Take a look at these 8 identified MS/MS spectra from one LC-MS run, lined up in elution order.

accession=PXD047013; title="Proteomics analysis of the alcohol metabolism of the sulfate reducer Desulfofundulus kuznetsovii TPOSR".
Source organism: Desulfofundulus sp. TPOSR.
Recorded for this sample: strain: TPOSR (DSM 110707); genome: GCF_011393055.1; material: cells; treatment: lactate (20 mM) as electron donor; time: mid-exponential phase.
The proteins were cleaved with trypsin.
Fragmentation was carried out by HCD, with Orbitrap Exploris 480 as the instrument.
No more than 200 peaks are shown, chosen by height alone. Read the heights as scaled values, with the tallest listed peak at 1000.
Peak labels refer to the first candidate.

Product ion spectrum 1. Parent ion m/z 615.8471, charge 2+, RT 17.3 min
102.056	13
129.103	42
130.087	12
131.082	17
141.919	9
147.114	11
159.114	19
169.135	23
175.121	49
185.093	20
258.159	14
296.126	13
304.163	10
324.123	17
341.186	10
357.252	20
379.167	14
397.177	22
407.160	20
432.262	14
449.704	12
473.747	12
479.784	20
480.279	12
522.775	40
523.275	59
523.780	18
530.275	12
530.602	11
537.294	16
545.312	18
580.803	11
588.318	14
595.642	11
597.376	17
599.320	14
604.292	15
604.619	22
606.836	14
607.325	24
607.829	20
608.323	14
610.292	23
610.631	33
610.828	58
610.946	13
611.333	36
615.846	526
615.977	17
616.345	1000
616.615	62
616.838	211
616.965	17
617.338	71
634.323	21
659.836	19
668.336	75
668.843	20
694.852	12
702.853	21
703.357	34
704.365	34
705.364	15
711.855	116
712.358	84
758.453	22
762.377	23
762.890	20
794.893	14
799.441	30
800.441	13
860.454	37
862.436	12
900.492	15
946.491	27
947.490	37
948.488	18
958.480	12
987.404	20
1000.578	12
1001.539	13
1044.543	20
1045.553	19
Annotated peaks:
ion	m/z
y1	175.121
b7	799.441
y6	634.323
b5	597.376
b8	900.492
y4	432.262
b7 M+1	800.441
y8	862.436
Matches:
  VLRLDSDTVGR [90%]
Modifications: none
Chemical formula: C51H91N17O18
Share of listed intensity explained: 5%
Order taken from the database: V1-R3, L4-D5, S6-D7, V9-G10

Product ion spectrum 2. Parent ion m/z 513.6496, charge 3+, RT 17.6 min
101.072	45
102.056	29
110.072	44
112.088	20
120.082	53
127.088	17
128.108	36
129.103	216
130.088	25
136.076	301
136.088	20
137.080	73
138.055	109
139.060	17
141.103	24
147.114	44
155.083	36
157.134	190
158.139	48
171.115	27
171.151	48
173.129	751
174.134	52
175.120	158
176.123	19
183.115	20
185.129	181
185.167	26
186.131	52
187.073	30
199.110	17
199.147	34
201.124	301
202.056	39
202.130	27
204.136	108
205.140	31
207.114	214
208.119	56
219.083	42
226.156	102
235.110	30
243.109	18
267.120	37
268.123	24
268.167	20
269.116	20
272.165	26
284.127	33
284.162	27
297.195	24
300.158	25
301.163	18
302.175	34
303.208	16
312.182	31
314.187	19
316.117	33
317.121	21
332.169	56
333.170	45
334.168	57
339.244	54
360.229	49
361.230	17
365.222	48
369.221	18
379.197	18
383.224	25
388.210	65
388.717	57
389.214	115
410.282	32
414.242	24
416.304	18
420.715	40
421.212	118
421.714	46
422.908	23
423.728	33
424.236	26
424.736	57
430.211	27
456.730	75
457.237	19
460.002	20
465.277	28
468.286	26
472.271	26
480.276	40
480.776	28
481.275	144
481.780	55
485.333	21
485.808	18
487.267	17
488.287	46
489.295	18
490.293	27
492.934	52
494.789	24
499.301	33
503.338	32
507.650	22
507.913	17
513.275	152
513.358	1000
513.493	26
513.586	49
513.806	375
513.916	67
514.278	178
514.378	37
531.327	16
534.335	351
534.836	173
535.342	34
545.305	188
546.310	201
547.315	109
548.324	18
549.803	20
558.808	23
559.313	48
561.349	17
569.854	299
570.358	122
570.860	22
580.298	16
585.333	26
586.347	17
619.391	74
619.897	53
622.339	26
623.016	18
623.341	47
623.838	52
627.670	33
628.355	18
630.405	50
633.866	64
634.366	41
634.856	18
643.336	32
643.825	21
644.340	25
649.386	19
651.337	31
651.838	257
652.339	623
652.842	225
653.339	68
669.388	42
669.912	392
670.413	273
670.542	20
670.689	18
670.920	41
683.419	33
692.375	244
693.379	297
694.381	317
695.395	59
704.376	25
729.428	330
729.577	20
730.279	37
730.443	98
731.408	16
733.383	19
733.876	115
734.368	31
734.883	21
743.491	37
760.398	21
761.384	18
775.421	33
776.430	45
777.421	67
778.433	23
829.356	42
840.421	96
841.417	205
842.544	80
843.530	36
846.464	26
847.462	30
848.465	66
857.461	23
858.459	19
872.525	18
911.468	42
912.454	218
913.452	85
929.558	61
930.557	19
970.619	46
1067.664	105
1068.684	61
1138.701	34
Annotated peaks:
ion	m/z
a2	173.129
y12++	669.912
y9++	534.335
y6	729.428
b2	201.124
y10++	569.854
y12++ M+1	670.413
y9++ M+1	534.836
y1	175.120
y10++ M+1	570.358
y9	1067.664
y11++	619.391
y11++ M+1	619.897
a2 M+1	174.134
b12-H2O++	630.405
y6++	365.222
y8	970.619
y12++ M+2	670.920
y9++ M+2	535.342
y10	1138.701
b3	302.175
y4	503.338
immonium E	102.056
b3-H2O	284.162
internal KLPE	468.286
b5	472.271
internal TVA	272.165
b4-H2O	383.224
internal APK	297.195
p-H2O+++	507.650
y10++ M+2	570.860
b2-H2O	183.115
immonium R-NH3	112.088
internal VAP	268.167
y1 M+1	176.123
y8++	485.808
y10-NH3++	561.349
Matches:
  TVTVAPKLPEKISR [99%]
Modifications: none
Chemical formula: C69H123N19O20
Share of listed intensity explained: 27%
Order taken from the database: T1-V2, K7-L8, P9-E10, K11-S13
Looks chimeric with: IAM[+15.9949]FGGAGVGK, 2+, precursor 512.27. Ions: y1 147.114, b2 185.129, y2 204.136, b3 332.169, y4 360.229, y6 488.287, y7 545.305, y8 692.375

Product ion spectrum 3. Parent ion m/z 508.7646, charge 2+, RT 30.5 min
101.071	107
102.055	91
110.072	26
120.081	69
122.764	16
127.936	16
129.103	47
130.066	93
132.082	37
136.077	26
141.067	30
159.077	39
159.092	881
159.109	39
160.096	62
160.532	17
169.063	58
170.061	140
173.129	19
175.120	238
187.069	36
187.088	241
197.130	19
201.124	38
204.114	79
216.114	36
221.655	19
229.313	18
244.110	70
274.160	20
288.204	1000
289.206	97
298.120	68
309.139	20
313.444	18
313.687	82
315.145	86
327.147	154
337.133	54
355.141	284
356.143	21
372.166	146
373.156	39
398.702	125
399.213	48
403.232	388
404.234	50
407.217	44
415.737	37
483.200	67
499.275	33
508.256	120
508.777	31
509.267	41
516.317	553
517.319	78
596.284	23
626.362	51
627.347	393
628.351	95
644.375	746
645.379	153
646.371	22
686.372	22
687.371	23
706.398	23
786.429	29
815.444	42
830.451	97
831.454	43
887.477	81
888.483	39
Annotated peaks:
ion	m/z
y2	288.204
immonium W	159.092
y5	644.375
y4	516.317
y5-NH3	627.347
y3	403.232
b3-H2O	355.141
y1	175.120
y5 M+1	645.379
internal GWQ	372.166
immonium Q	101.071
y2 M+1	289.206
y6	830.451
y5-NH3 M+1	628.351
a1	102.055
internal WQ	315.145
y5-H2O++	313.687
y7	887.477
y4 M+1	517.319
internal GW	244.110
b4-H2O	483.200
immonium W M+1	160.096
b2-H2O	169.063
y5-H2O	626.362
y3 M+1	404.234
y6-NH3++	407.217
y6 M+1	831.454
a2	159.077
b3	373.156
y7 M+1	888.483
b2	187.069
internal GW-CO	216.114
b5-H2O	596.284
b3-H2O M+1	356.143
Matches:
  EGWQLDIR [99%]
Modifications: none
Chemical formula: C45H69N13O14
Share of listed intensity explained: 77%
Order taken from the database: none

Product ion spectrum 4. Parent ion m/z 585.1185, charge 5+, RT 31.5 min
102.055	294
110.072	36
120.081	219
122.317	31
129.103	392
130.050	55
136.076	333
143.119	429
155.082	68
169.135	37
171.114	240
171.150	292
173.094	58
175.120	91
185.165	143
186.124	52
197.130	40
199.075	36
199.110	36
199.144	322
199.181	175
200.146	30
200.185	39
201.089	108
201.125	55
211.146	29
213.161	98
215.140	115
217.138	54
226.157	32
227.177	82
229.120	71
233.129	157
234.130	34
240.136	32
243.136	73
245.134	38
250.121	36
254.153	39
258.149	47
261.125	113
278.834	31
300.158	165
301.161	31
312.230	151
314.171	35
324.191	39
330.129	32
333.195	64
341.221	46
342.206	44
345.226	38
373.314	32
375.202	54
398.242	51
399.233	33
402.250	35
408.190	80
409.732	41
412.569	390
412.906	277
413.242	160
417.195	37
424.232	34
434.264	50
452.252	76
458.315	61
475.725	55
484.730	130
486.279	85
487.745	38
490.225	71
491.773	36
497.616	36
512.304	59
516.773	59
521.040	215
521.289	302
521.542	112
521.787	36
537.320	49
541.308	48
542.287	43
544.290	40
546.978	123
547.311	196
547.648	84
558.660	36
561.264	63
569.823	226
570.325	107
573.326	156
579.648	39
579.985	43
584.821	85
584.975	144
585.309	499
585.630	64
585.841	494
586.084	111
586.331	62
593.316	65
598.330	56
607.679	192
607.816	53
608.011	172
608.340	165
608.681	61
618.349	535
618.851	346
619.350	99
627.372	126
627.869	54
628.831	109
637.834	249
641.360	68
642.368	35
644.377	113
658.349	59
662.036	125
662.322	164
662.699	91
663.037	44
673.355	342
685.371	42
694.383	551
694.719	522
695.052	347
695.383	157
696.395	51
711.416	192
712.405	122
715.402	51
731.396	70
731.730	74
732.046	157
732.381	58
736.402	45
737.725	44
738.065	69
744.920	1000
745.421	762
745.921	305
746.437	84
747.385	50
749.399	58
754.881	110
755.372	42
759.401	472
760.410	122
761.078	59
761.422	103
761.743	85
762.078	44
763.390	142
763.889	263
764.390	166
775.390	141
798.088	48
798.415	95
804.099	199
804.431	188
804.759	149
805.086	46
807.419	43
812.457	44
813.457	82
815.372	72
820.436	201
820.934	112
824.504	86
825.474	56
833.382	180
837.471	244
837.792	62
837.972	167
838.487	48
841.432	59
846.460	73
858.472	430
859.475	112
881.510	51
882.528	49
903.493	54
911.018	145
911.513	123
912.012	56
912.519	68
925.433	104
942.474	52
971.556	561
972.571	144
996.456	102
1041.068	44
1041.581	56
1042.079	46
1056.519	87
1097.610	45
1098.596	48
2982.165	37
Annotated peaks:
ion	m/z
y14++	744.920
y14++ M+1	745.421
y19+++	694.383
y11++	618.349
y19+++ M+1	694.719
a2	143.119
y11+++	412.569
y19+++ M+2	695.052
y11++ M+1	618.851
immonium Y	136.076
y14++ M+2	745.921
immonium E	102.055
y11+++ M+1	412.906
y16++	837.471
b2	171.114
y10++	569.823
immonium F	120.081
y22+++	804.099
y6	711.416
y17+++	607.679
y22+++ M+1	804.431
y17+++ M+1	608.011
y16++ M+1	837.972
b3	300.158
y17+++ M+2	608.340
internal LVEA	413.242
y19+++ M+3	695.383
y22+++ M+2	804.759
y17++	911.018
y18+++	662.036
y17++ M+1	911.513
y10++ M+1	570.325
y11++ M+2	619.350
y1	175.120
b21+++ M+1	738.065
b6	641.360
y17++ M+3	912.519
internal FGK	333.195
y21+++	761.078
b8	841.432
b5	512.304
y17++ M+2	912.012
y7++	434.264
y9++	541.308
y22+++ M+3	805.086
y14-NH3++	736.402
y19++	1041.068
internal ELV	342.206
b21+++	737.725
internal ELV-H2O	324.191
internal PGV	254.153
y8++	491.773
y16+++	558.660
b6 M+1	642.368
y3-NH3	399.233
internal EAE	330.129
b3 M+1	301.161
Matches:
  GIELVEAEPYFGKPGVPGVDRPPTQLR [99%]
Modifications: none
Chemical formula: C133H209N35O39
Share of listed intensity explained: 42%
Order taken from the database: G1-I2, L4-V5, A7-E8, G12-K13, P14-V16, P22-L26
Looks chimeric with: VVLVDADIGLR, 2+, precursor 585.35. Ions: b2 199.144, b3 312.230, y3 345.226, y6 644.377, y7 759.401, b8 825.474, y8 858.472, y9 971.556

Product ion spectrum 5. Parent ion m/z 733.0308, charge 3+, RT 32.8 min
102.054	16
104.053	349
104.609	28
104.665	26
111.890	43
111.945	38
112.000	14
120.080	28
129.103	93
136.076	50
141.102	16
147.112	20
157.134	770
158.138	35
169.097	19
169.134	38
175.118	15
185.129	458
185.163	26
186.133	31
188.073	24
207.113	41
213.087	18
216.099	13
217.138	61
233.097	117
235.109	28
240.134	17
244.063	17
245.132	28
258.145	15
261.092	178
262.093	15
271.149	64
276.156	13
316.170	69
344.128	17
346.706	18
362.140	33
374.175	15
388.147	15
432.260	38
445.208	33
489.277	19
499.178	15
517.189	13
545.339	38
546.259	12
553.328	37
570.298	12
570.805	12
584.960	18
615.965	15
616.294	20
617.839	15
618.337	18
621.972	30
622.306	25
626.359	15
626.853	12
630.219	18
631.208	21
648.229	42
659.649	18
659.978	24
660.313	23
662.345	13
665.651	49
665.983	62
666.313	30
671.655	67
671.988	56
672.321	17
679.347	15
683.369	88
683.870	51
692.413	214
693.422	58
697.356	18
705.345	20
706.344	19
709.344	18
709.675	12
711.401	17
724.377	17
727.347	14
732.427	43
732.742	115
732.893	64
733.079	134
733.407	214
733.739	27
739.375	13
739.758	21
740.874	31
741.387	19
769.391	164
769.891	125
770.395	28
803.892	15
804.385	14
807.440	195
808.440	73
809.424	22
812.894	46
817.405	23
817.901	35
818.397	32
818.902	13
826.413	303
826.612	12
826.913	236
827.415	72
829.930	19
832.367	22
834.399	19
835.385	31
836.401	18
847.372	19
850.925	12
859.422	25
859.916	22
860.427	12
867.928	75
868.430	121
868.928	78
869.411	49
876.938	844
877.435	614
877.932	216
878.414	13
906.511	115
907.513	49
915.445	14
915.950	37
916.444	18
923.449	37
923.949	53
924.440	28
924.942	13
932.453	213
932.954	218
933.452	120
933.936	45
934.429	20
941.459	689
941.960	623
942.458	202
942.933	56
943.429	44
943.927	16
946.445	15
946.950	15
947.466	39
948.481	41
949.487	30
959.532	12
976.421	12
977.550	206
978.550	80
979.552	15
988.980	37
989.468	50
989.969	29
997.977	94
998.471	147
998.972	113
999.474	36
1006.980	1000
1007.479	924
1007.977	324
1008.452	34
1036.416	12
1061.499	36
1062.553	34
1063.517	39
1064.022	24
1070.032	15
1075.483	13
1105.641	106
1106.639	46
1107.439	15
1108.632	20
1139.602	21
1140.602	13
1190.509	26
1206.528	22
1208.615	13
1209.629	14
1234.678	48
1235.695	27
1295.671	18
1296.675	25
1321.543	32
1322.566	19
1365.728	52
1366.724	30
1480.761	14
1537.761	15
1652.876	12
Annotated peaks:
ion	m/z
y17++	1006.980
y17++ M+1	1007.479
y15++	876.938
a2	157.134
y16++	941.459
y16++ M+1	941.960
y15++ M+1	877.435
b2	185.129
immonium M	104.053
y17++ M+2	1007.977
y14++	826.413
y14++ M+1	826.913
y16-H2O++ M+1	932.954
y15++ M+2	877.932
y5	692.413
y16-H2O++	932.453
y8	977.550
y16++ M+2	942.458
y6	807.440
internal ME	261.092
y13++	769.391
y17-NH3++	998.471
y13++ M+1	769.891
y15-NH3++	868.430
y16-H2O++ M+2	933.452
internal ME-CO	233.097
y7	906.511
y17-NH3++ M+1	998.972
y9	1105.641
y17-H2O++	997.977
y1-H2O	129.103
y11++	683.369
y8 M+1	978.550
y15-NH3++ M+1	868.928
y15-H2O++	867.928
y6 M+1	808.440
y14++ M+2	827.415
b3	316.170
y17+++	671.655
internal LM-CO	217.138
y5 M+1	693.422
y17+++ M+1	671.988
y11	1365.728
y11++ M+1	683.870
y7 M+1	907.513
y10	1234.678
y9 M+1	1106.639
y18++	1063.517
y4	545.339
y3	432.260
y9++	553.328
y17-NH3++ M+2	999.474
y14-NH3++	817.901
a2 M+1	158.138
b4	445.208
internal MET	362.140
y14-NH3++ M+1	818.397
b2 M+1	186.133
y12++	740.874
y11 M+1	1366.724
y13++ M+2	770.395
internal LM	245.132
immonium F	120.080
y18++ M+1	1064.022
y14-H2O++	817.405
y1	147.112
y8++	489.277
y10++ M+1	618.337
y5++	346.706
y17+++ M+2	672.321
internal MET-H2O	344.128
immonium E	102.054
internal ME M+1	262.093
y10++	617.839
internal LME	374.175
internal TNGD	388.147
y2-H2O	258.145
y8 M+2	979.552
y13	1537.761
y12	1480.761
p-NH3+++	727.347
y2	276.156
internal TN	216.099
y14-NH3++ M+2	818.902
b5	546.259
y8-H2O	959.532
Matches:
  ALMETNGDMEKAVDFLREK [99%]
Modifications: none
Chemical formula: C93H153N25O32S2
Share of listed intensity explained: 79%
Order taken from the database: none

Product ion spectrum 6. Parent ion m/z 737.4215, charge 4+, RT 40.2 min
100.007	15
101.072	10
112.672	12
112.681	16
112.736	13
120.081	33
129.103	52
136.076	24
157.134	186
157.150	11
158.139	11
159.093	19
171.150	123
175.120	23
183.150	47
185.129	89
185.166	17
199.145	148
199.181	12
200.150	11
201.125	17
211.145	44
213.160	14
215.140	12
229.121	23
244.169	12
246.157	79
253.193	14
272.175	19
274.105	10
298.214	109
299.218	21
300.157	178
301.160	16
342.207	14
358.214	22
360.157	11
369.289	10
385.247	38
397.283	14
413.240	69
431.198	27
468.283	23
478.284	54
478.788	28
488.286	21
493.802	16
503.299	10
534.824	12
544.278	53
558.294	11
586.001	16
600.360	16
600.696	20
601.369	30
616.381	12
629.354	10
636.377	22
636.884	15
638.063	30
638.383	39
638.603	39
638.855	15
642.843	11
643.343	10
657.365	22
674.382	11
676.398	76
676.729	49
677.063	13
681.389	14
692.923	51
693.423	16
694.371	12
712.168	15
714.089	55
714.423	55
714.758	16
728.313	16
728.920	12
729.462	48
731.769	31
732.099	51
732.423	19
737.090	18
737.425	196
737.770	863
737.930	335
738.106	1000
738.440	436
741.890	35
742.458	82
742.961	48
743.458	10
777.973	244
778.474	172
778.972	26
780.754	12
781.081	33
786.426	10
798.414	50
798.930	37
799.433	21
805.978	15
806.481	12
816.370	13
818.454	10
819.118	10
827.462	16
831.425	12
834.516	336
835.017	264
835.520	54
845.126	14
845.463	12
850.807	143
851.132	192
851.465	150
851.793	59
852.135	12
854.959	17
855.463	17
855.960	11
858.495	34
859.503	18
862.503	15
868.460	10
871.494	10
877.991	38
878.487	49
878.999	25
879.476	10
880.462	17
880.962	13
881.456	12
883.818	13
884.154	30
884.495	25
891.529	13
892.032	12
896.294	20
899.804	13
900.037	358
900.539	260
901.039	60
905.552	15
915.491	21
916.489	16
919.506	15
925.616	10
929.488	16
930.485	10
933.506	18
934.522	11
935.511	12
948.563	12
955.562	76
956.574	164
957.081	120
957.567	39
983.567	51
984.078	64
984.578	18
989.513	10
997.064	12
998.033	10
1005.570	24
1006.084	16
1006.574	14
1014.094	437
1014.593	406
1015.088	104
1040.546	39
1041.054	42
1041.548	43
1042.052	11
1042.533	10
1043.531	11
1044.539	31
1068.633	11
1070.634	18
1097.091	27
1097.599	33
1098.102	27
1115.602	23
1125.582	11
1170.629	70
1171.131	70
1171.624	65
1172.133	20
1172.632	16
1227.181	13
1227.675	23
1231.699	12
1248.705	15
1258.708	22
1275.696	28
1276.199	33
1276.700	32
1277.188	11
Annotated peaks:
ion	m/z
p++++	737.425
b2	199.145
y22+++	850.807
a2	171.150
b3	298.214
y8	955.562
y20++	1170.629
y20++ M+1	1171.131
y20++ M+2	1171.624
y8++	478.284
y1-H2O	129.103
y6	729.462
y18++ M+2	1041.548
y18++ M+1	1041.054
y18++	1040.546
y22++ M+1	1276.199
immonium F	120.081
y19++ M+1	1097.599
y22++ M+2	1276.700
y23+++ M+1	884.154
y8++ M+1	478.788
y22++	1275.696
y19++	1097.091
y19++ M+2	1098.102
y23+++ M+2	884.495
y21++ M+1	1227.675
b3 M+1	299.218
y20++ M+3	1172.133
y14++ M+1	855.463
y14++	854.959
b4	397.283
y23+++	883.818
y21++	1227.181
y5	616.381
y9++	534.824
y20+++	780.754
y18++ M+3	1042.052
y14++ M+2	855.960
b2 M+1	200.150
a4	369.289
immonium Q	101.072
y13++	786.426
y4	503.299
y21+++	818.454
Matches:
  VVVVPLFLSQGVHMKEDIPEILAREK [90%]
Modifications: none
Chemical formula: C135H224N34O37S
Share of listed intensity explained: 16%
Order taken from the database: S9-V12, M14-D17, P19-E20, A23-K26
Looks chimeric with: ALDLMLAVLREKEKLLEAR, 3+, precursor 737.77. Ions: y1 175.120, b2 185.129, y2 246.157, b3 300.157, b4 413.240, y4 488.286, b5 544.278, y5 601.369, b6 657.365

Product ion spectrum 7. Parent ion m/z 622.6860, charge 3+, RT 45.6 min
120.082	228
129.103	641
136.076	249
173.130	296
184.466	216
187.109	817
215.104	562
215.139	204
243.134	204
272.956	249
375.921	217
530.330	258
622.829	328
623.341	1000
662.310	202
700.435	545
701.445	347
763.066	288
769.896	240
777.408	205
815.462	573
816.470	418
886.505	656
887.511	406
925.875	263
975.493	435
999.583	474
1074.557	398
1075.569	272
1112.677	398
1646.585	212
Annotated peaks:
ion	m/z
a2	187.109
y8	886.505
y7	815.462
b2	215.104
y6	700.435
y9	999.583
y7 M+1	816.470
y8 M+1	887.511
y10	1112.677
y4	530.330
internal IE	243.134
internal IE-CO	215.139
Matches:
  DVAPGNTVLIADGLIELR [90%]
Modifications: none
Chemical formula: C82H140N22O27
Share of listed intensity explained: 47%
Order taken from the database: D1-V2, A3-V8, G13-L14, I15-R18

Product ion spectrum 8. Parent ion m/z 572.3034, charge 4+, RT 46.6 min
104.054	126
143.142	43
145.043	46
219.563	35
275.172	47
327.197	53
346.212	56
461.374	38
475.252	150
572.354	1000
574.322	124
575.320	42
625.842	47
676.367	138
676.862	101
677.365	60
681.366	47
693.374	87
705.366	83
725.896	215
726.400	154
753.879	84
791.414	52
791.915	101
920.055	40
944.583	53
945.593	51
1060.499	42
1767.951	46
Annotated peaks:
ion	m/z
b14++	725.896
b14++ M+1	726.400
y5	475.252
b13++	676.367
immonium M	104.054
y6	574.322
b13++ M+1	676.862
y15++	753.879
y7	705.366
b13++ M+2	677.365
y4	346.212
b15++	791.414
y3	275.172
b6	681.366
y6 M+1	575.320
Matches:
  SLMHLVVAGTRDAVMMVEAGAK [90%]
Modifications: none
Chemical formula: C97H168N28O29S3
Share of listed intensity explained: 47%
Order taken from the database: S1-V6, A8-A13, G20-K22